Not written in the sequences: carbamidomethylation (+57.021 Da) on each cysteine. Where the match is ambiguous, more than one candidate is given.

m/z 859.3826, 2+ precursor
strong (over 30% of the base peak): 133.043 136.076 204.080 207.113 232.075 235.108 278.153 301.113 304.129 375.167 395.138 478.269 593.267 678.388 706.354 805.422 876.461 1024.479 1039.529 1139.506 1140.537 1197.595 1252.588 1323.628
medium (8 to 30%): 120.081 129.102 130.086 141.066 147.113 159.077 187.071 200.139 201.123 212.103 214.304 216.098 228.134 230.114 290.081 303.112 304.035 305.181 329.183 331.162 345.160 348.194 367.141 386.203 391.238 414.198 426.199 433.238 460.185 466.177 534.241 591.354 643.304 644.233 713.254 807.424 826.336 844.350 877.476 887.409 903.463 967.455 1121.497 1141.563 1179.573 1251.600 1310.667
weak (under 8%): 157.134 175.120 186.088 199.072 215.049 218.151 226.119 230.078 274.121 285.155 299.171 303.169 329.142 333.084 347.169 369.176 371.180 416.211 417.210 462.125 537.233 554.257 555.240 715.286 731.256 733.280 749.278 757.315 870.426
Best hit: YACALN(+0.98)GCESLSIMK (99%)
Modifications: deamidation on N6; Theoretical neutral mass: 1716.7521 Da; Mass error: -0.9 ppm; Protein match: Adenylosuccinate synthetase (purA, A0AAI8MQT1); Protein's organism: Helicobacter cinaedi; Measured neutral mass: 1716.751 Da
Explained peaks:
ion	m/z
y1	147.11
y2	278.15
y3	391.24
y4	478.27
y5	591.35
y6	678.39
y7	807.42
y8	967.46
y9	1024.48
y10	1139.51
y11	1252.59
y12	1323.63
b2	235.11
b3	395.14
b4	466.18
y1-H2O	129.10
y1-NH3	130.09
y10-H2O	1121.50
a2	207.11
a3	367.14
internal ACA	303.11
internal N(+0.98)GC	333.08
internal CAL	345.16
internal CALN(+0.98)	460.19
internal N(+0.98)GCE	462.13
imm C(cam)	133.04
imm Y	136.08

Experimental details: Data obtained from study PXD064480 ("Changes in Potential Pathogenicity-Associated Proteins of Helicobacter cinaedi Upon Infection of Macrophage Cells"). The sample was obtained from Helicobacter cinaedi CCUG 18818 = ATCC BAA-847. Conditions of this sample: strain: ATCC BAA-847. Protein cleavage by trypsin. Data were collected on Q Exactive HF.